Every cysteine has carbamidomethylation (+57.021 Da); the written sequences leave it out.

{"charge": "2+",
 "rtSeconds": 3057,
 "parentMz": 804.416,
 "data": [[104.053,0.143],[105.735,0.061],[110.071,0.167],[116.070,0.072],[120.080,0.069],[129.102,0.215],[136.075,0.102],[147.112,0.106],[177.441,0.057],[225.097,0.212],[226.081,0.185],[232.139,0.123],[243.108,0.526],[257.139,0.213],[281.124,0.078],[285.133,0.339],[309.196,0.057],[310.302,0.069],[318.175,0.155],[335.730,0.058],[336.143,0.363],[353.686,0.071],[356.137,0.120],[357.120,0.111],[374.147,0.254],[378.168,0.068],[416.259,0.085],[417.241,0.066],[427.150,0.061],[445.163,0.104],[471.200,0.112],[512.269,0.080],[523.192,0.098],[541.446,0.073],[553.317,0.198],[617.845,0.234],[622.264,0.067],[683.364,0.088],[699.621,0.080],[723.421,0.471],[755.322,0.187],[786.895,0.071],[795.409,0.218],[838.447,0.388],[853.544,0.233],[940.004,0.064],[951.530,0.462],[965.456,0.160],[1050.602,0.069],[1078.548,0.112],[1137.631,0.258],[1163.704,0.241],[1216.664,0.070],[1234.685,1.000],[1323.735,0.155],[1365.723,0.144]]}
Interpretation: QNMPSVIDGIHALGR 0.99
Modified residues: none
Monoisotopic mass: 1606.8250 Da
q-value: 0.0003
Protein: Transgelin-3-like (LOC116290246, A0A6P8H9H3)
Residues: 115-129
Fragment ions:
104.053 M immonium
110.071 H immonium
225.097 b2-H2O
226.081 b2-NH3
232.139 y2
243.108 b2
356.137 b3-H2O
357.120 b3-NH3
374.147 b3
416.259 y4
471.200 b4
512.269 internal-PSVID
553.317 y5
617.845 y12++
683.364 y13++
723.421 y7
795.409 prec-H2O++
838.447 y8
951.530 y9
1050.602 y10
1137.631 y11
1216.664 y12-H2O
1234.685 y12
1365.723 y13

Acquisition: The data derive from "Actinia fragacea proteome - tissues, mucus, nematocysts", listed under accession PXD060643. The biological material was derived from Actinia fragacea. Cleavage enzyme: trypsin. Spectra from Q Exactive HF.